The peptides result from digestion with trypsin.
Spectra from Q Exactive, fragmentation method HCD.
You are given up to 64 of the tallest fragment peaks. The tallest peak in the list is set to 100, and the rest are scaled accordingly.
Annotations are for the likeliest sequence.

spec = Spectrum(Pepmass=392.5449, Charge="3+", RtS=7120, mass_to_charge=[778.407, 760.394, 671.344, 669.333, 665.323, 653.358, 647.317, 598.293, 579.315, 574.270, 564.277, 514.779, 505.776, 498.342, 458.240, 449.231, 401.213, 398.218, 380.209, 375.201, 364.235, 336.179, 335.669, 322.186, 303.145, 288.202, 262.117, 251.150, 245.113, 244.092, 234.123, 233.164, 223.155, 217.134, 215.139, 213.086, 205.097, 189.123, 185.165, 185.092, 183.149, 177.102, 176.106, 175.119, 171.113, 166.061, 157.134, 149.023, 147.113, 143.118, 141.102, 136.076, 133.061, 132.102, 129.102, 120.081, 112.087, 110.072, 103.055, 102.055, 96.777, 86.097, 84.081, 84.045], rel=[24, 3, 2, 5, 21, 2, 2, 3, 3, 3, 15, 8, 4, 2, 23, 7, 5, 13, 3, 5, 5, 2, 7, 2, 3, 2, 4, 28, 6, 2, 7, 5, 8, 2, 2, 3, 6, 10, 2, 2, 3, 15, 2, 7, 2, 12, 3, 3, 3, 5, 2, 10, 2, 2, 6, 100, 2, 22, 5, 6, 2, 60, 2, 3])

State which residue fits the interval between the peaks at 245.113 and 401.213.
The residue matching the gap of 156.100 is arginine (R), residue mass 156.101.

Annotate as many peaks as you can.
- 245.113: y2 +PE
- 401.213: y3 +R
- 564.277: y4 +Y
- 665.323: y5 +T
- 778.407: y6 +L
- 458.240: y7++ +H
- 398.218: b3 +FIH
- 647.317: y5-H2O
- 760.394: y6-H2O
- 449.231: y7-H2O++
- 380.209: b3-H2O
- 505.776: b8-H2O++
- 233.164: a2
- 215.139: internal LT
- 223.155: internal IH-CO
- 251.150: internal IH
- 364.235: internal IHL
- 84.045: E-H2O immonium
- 86.097: L/I immonium
- 102.055: E immonium
- 110.072: H immonium
- 112.087: R-NH3 immonium
- 120.081: F immonium
- 136.076: Y immonium

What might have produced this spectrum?
FIHLTYRPE
Reliability: 99%

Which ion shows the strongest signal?
The peak at m/z 120.081 is the ion F immonium, which here means the immonium ion of phenylalanine.